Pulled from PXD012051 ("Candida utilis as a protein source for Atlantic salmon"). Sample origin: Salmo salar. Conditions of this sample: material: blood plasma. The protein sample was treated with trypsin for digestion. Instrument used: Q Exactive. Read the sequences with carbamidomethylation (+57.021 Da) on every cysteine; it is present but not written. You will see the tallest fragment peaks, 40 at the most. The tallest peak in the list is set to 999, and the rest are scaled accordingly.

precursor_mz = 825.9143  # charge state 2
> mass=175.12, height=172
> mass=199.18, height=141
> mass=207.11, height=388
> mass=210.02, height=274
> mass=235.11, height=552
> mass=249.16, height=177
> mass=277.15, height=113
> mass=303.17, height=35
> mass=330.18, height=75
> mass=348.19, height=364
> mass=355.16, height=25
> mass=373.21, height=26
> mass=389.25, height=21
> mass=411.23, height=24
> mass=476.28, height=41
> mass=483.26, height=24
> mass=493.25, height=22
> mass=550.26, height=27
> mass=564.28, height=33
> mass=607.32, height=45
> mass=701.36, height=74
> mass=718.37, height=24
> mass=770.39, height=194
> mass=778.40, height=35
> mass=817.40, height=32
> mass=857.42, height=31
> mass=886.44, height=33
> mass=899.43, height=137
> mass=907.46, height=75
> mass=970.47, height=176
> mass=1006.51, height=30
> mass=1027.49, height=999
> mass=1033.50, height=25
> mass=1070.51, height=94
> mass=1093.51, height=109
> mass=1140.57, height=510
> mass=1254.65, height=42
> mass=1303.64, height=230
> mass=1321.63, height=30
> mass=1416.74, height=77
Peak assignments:
mz,ion
175.12,y1 +R
389.25,y3 +TI
476.28,y4 +S
607.32,y5 +M
770.39,y6 +Y
899.43,y7 +E
970.47,y8 +A
1027.49,y9 +G
1140.57,y10 +L
1303.64,y11 +Y
235.11,b2 +SF
348.19,b3 +L
330.18,b3-H2O
493.25,b4-H2O
207.11,a2
817.40,p-NH3^2
249.16,int. LY-CO
277.15,int. LY
First choice: SFLYLGAEYMSTIR, 99%
PTMs: none
Calculated mass: 1649.8123 Da
Precursor mass error: +1.0 ppm
Bond coverage: 11 of 13
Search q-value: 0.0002
Observed mass: 1649.814 Da
Specificity: one end was not made by the enzyme